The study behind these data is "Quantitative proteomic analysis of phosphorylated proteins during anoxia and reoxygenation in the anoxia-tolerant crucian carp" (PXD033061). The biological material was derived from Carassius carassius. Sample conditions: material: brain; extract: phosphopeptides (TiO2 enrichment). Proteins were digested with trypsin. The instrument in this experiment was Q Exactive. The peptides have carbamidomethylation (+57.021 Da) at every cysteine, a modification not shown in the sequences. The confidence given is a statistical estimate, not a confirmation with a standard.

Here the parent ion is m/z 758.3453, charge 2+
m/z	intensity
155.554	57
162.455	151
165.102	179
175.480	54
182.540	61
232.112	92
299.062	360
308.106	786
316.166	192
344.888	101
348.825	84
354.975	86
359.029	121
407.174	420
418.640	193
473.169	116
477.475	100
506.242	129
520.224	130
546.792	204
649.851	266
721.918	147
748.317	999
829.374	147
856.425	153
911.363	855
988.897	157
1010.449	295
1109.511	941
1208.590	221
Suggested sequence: FCVVVYPMEDEK (prob. 90%)
Mass error: -1.6 ppm
Explained intensity: 52%
Bond coverage: 5 of 11
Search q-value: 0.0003
Order not shown by the fragments: F1-C2, V5-Y6, P7-M8, E9-K12
Annotation: 748.317: y6; 1109.511: y9; 308.106: b2; 407.174: b3; 1010.449: y8; 1208.590: y10; 520.224: y4; 506.242: b4; 473.169: internal-PMED